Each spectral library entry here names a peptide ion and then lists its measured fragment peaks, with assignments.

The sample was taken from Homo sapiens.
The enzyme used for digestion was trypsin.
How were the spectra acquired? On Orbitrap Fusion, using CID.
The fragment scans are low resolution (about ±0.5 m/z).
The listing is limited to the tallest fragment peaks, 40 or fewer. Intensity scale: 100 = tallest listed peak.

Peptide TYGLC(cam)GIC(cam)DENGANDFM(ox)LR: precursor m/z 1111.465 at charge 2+
606.00 31
747.32 32 b7-H2O
765.67 31
811.42 34 y6
812.33 32
894.83 32
939.46 41 y8
951.14 36 y16++
952.12 32
970.43 40
971.49 35
980.01 43
1053.46 33 y9
1054.72 46
1058.66 33
1062.83 33
1065.96 32
1070.89 33
1079.71 74
1080.74 37
1084.68 33
1089.49 34
1093.82 47
1232.75 34
1248.70 32
1264.20 41
1270.06 31
1295.75 39
1297.58 32 y11
1298.65 44
1311.79 40
1362.98 33
1383.24 33
1393.47 37
1441.77 33
1457.47 77 y12
1458.56 100
1627.42 39 y14
1628.53 56
1640.49 36 b15
Probability: 0.99

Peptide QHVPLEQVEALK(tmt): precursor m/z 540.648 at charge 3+
244.93 9
280.48 9
344.87 13
375.15 11
376.24 78 y1
416.60 13 b7++
448.44 10
457.36 11
458.43 9
466.36 24 b8++
489.33 36 y2
490.37 11 y2 isotope
493.61 10
498.38 9
509.91 11
519.08 14
522.40 11
527.58 17
528.86 12
529.71 10
530.78 41 b9++
531.64 28
532.62 13
534.68 44 parent-H2O+++
556.43 9
557.65 17
560.26 35 y3
566.34 100 b10++
573.44 14
603.04 11
608.85 16
613.47 12
614.24 13
622.88 91 b11++
623.76 11
670.56 17
687.30 12
689.36 18 y4
698.37 11
699.07 15
Probability: 0.99

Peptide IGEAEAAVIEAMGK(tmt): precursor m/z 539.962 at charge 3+
243.01 4
282.63 9 y3++
318.13 8 y4++
376.27 17 y1
382.55 5
427.85 5 b9++
432.32 5
433.29 100 y2
434.46 13 y2 isotope
439.18 11 y6++
488.98 6 y7++
492.38 13 b10++
500.00 3
519.01 4
522.09 5
523.28 3
527.83 70 b11++
529.02 4
530.55 5
531.54 4
533.96 13 parent-H2O+++
555.10 4
564.35 24 y3
565.24 4 y3 isotope
584.03 4
592.43 5
593.41 90 b12++
621.89 27 b13++
635.23 7 y4
642.16 5 b7
679.81 4
741.25 12 b8
742.34 5 b8 isotope
776.10 4
854.46 8 b9
884.18 4
983.46 9 b10
984.54 4 b10 isotope
1054.45 40 b11
1055.43 16 b11 isotope
Probability: 0.99